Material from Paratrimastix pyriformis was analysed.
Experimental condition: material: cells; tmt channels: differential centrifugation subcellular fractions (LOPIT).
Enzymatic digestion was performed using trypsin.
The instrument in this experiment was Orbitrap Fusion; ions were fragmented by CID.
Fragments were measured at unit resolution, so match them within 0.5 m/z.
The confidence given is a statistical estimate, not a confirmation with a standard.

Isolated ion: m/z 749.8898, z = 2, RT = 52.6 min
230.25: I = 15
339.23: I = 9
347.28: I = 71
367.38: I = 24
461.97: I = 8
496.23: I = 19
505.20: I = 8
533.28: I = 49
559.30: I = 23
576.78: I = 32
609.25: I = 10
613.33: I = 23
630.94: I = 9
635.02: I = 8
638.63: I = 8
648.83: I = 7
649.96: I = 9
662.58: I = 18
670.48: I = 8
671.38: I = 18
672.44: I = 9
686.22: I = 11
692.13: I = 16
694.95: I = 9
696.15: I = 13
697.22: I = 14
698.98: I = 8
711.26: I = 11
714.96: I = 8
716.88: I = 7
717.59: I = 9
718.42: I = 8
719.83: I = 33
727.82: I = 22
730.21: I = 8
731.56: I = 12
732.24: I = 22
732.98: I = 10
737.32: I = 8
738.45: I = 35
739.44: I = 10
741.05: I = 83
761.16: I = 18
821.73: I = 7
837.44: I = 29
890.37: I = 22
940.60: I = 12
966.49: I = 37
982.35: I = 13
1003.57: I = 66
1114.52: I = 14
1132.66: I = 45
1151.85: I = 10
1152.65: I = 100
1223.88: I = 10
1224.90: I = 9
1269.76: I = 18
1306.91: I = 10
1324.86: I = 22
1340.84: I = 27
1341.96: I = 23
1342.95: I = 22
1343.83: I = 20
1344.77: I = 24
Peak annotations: 347.28 -> y3+ | 533.28 -> y5+ | 662.58 -> y6+ | 890.37 -> y8+ | 1003.57 -> y9+ | 1132.66 -> y10+ | 367.38 -> b1+ | 496.23 -> b2+ | 609.25 -> b3+ | 738.45 -> b4+ | 837.44 -> b5+ | 966.49 -> b6+ | 1152.65 -> b8+ | 576.78 -> b8++ | 1324.86 -> b10+ | 1114.52 -> y10-H2O+ | 339.23 -> a1+ | 741.05 -> p-H2O++ | 739.44 -> b4+ iso1
Candidate: [+229.1629]-HELEVEADATR
Estimated confidence: almost certain
Mods: a TMT 6/10/11-plex tag on the N-terminus
Elemental formula: C60[13C]4H104N17[15N]O23
Calculated mass: 1497.7626 Da
Precursor error: +1.6 ppm
Intensity explained: 54%
Bonds covered: 8 of 10
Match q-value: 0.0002
Protein: CBM20 domain-containing protein (PAPYR_6233, A0ABQ8UMY8)
Order taken from the database: A7-D8, A9-T10